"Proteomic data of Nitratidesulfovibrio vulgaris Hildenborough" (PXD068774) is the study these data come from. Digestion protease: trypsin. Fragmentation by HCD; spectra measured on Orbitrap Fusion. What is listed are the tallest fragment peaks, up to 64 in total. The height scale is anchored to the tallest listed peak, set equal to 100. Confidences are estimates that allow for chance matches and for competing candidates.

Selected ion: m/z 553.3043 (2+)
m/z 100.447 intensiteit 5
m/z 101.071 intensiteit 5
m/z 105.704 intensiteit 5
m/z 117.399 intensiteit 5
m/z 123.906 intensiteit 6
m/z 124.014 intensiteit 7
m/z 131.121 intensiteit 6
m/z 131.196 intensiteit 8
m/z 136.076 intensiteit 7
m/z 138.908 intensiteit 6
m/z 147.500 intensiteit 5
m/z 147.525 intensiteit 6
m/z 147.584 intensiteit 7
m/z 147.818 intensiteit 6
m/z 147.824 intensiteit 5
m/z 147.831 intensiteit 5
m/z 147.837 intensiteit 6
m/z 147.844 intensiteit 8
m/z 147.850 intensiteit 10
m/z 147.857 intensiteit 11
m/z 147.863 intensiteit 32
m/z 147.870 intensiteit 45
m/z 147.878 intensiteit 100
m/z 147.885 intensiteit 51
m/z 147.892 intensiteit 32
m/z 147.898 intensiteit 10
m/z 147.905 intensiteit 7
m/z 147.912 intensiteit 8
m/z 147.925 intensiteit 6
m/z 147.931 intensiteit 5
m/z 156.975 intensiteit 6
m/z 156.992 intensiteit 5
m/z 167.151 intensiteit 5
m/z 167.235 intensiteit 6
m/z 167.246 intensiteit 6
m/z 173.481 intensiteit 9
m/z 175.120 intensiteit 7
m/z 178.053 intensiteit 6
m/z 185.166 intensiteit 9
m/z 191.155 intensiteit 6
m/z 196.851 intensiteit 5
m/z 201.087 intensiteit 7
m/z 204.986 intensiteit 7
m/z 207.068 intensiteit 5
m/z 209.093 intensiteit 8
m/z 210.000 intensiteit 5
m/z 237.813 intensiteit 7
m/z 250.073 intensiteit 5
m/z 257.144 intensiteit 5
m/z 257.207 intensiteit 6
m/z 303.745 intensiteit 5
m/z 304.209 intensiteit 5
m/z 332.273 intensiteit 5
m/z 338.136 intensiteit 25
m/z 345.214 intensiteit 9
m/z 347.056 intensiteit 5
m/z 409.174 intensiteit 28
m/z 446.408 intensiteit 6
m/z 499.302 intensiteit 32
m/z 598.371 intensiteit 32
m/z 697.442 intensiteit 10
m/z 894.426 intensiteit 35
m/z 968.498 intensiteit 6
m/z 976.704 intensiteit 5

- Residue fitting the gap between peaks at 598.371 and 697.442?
  Between the peaks lies a gap of 99.071, matching valine (V), for which the residue mass is 99.068.

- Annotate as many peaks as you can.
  [(101.071, "imm. Q"), (175.120, "y1"), (209.093, "b2"), (338.136, "b3"), (409.174, "b4"), (499.302, "y4"), (598.371, "y5"), (697.442, "y6")]

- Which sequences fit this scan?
  [-17.0265]-QPEAVVPQVR
Confidence: confident, 99%

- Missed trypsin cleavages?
  None present.

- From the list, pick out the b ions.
  b2, b3 and b4.